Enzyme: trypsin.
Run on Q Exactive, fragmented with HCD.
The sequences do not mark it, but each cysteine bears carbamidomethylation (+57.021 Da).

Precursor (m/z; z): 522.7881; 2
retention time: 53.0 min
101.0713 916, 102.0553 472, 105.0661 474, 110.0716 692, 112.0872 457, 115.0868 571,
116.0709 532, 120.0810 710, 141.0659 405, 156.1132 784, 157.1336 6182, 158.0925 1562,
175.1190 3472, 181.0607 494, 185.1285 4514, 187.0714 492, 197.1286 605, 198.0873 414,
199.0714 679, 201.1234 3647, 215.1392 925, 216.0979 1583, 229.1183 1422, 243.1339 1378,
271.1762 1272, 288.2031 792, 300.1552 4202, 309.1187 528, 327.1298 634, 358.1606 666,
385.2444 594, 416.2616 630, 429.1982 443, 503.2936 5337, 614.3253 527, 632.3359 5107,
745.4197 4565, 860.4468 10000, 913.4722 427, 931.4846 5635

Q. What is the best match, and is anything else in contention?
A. IADLESQLR, probability 99%

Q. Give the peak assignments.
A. 175.1190: y1, 288.2031: y2, 416.2616: y3, 503.2936: y4, 632.3359: y5, 745.4197: y6, 860.4468: y7, 931.4846: y8, 185.1285: b2, 300.1552: b3, 158.0925: y1-NH3, 271.1762: y2-NH3, 614.3253: y5-H2O, 913.4722: y8-H2O, 157.1336: a2, 187.0714: internal-AD, 198.0873: internal-SQ-H2O, 201.1234: internal-DL-CO, 215.1392: internal-LE-CO, 216.0979: internal-SQ, 229.1183: internal-DL, 243.1339: internal-LE, 358.1606: internal-DLE, 429.1982: internal-ADLE, 101.0713: Imm-Q, 102.0553: Imm-E, 112.0872: Imm-R-NH3

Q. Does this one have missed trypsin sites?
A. The peptide contains none.